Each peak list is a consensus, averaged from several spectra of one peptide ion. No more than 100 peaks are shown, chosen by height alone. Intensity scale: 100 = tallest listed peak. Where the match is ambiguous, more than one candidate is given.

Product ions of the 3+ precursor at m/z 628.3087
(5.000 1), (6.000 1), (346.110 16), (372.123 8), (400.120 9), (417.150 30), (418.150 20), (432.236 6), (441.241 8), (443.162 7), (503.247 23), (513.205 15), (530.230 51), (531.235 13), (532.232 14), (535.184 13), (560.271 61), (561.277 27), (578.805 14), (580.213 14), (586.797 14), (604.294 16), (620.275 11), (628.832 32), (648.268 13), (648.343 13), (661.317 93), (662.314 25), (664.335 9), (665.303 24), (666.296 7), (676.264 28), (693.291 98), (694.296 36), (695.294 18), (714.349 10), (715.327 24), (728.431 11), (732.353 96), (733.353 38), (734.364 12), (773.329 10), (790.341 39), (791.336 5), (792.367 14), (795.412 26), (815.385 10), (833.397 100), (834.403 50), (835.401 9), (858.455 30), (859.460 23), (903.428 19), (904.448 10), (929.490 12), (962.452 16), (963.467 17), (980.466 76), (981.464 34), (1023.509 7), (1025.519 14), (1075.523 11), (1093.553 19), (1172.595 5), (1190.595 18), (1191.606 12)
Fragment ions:
m/z 503.247: y4
m/z 560.271: y5 +G
m/z 661.317: y6 +T
m/z 732.353: y7 +A
m/z 833.397: y8 +T
m/z 980.466: y9 +F
m/z 1093.553: y10 +I
m/z 1190.595: y11 +P
m/z 346.110: b3 +C[Carbamidomethyl]NA
m/z 417.150: b4 +A
m/z 530.230: b5 +L
m/z 693.291: b6 +Y
m/z 790.341: b7 +P
m/z 903.428: b8 +I
m/z 714.349: y7-H2O
m/z 715.327: y7-NH3
m/z 815.385: y8-H2O
m/z 962.452: y9-H2O
m/z 1075.523: y10-H2O
m/z 1172.595: y11-H2O
m/z 586.797: y11-H2O 2+
m/z 400.120: b4-NH3
m/z 513.205: b5-NH3
m/z 676.264: b6-NH3
m/z 665.303: a6
m/z 531.235: b5 isotope
m/z 561.277: y5 isotope
m/z 662.314: y6 isotope
m/z 666.296: a6 isotope
m/z 694.296: b6 isotope
m/z 695.294: b6 2nd isotope
m/z 733.353: y7 isotope
m/z 734.364: y7 2nd isotope
m/z 791.336: b7 isotope
m/z 834.403: y8 isotope
m/z 835.401: y8 2nd isotope
m/z 963.467: y9-H2O isotope
m/z 981.464: y9 isotope
m/z 1191.606: y11 isotope
Top hit: C[Carbamidomethyl]NAALYPIFTATGEAQR (0.99)
PTMs: carbamidomethylation on C1
Molecular formula: C82H127N23O26S
Calculated monoisotopic mass: 1881.9043 Da
Share of listed intensity explained: 77%
Cleavages seen: 11 of 16
From protein: Glutathione transferase GST 23 (Q9FQA3)
Location: 107-123
Organism: Zea mays
Residues the ladder does not order: C1-A3, E14-R17

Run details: The sample material stems from Zea mays. Fragmentation was done with CID.